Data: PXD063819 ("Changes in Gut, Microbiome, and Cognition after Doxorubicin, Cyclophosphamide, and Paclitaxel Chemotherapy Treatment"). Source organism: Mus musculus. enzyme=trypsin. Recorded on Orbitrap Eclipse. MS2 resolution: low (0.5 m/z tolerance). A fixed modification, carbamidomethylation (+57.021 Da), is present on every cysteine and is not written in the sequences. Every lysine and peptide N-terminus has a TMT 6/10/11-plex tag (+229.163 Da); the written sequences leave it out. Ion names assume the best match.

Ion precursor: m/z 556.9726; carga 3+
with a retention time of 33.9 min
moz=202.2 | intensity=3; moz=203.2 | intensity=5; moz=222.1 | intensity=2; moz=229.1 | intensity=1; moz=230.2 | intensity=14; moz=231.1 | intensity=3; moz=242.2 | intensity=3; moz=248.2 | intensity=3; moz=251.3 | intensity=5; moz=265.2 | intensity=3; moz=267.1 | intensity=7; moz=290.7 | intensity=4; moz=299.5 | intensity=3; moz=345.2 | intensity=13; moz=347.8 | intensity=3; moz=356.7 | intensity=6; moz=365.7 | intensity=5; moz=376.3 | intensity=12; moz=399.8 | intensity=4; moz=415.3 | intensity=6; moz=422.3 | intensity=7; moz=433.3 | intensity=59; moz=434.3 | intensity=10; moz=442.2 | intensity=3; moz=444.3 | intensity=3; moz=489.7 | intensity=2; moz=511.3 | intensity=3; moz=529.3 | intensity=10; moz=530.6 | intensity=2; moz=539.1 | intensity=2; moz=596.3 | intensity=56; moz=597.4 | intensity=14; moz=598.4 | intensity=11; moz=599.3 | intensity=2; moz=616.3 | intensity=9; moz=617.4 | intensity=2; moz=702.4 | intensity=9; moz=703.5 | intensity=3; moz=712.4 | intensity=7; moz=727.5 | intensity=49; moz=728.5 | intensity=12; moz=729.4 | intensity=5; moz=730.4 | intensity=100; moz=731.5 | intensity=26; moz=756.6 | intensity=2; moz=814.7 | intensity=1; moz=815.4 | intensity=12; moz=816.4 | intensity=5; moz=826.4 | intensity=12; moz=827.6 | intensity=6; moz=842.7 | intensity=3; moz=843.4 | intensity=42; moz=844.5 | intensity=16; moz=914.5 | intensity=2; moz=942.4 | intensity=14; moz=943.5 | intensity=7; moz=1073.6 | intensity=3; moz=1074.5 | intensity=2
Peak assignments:
m/z 345.2: b1
m/z 356.7: b5-18(2+)
m/z 365.7: b5(2+)
m/z 376.3: y1
m/z 415.3: y2-18
m/z 422.3: b6(2+)
m/z 433.3: y2
m/z 434.3: y2 isotope
m/z 442.2: b2
m/z 511.3: b3-18
m/z 529.3: b3
m/z 596.3: y3
m/z 597.4: y3 isotope
m/z 616.3: b4
m/z 617.4: b4 isotope
m/z 702.4: a5
m/z 712.4: b5-18
m/z 727.5: y4
m/z 728.5: y4 isotope
m/z 730.4: b5
m/z 731.5: b5 isotope
m/z 815.4: a6
m/z 826.4: y5
m/z 827.6: y5 isotope
m/z 843.4: b6
m/z 844.5: b6 isotope
m/z 942.4: b7
m/z 943.5: b7 isotope
m/z 1073.6: b8
m/z 1074.5: b8 isotope
Match: DPSSNIVMYGK - 99%
Mods: only the fixed ones; Theoretical neutral mass: 1667.8958 Da; Precursor error: +0.1 ppm; Bond coverage: 10 of 10; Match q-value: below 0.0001; Observed mass: 1667.896 Da